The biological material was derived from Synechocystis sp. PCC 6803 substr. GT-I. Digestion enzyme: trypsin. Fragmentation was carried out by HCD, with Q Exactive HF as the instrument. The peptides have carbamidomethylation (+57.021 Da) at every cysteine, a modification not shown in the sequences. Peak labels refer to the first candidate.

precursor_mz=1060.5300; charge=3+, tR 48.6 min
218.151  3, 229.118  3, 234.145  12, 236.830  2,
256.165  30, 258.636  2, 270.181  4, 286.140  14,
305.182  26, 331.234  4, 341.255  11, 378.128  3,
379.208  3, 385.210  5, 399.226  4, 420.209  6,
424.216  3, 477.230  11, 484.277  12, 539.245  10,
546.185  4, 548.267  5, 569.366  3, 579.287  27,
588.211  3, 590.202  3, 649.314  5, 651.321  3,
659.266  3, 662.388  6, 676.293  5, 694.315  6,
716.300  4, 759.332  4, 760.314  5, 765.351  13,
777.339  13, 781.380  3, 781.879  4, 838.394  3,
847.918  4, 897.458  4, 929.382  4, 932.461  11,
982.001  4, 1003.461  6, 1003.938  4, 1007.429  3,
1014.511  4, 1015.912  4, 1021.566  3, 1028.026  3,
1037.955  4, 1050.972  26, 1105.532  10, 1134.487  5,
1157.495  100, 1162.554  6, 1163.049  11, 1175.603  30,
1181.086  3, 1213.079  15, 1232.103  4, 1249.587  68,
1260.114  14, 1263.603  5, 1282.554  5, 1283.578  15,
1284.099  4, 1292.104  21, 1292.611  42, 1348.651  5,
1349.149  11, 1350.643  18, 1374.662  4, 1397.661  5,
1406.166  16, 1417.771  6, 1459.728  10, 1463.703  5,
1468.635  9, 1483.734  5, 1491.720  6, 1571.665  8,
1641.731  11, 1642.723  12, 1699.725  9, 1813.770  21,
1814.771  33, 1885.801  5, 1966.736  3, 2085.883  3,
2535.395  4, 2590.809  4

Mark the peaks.
y3 +GFR 379.208; y5 +AE 579.287; y6 +N[Deamidated] 694.315; y7 +A 765.351; y11 1175.603; y18++ 932.461; y19++ +V 982.001; y21++ +SC 1105.532; y22++ +N 1162.554; y23++ +T 1213.079; y24++ +T 1263.603; y25++ +G 1292.104; y26++ +L 1348.651; y27++ +D 1406.166; b3 +VVG 256.165; b5 +ID 484.277; y25-CH4SO++ 1260.114; y27-NH3++ 1397.661; int VGI 270.181; int GID 286.140; int VGID 385.210; int GIDL 399.226; y22++ M+1 1163.049; y25++ M+1 1292.611; y26++ M+1 1349.149

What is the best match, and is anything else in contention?
VVGIDLGTTNSCVAVM[Oxidation]EGGKPTVIAN[Deamidated]AEGFR (confidence 0.99)

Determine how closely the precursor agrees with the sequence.
We calculate m/z 1060.5286, so the error is +1.4 ppm.

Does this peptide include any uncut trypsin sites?
Missed sites: 0.

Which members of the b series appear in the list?
b3 and b5.

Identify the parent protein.
Chaperone protein DnaK2 (dnaK2, P22358), residues 4 to 34.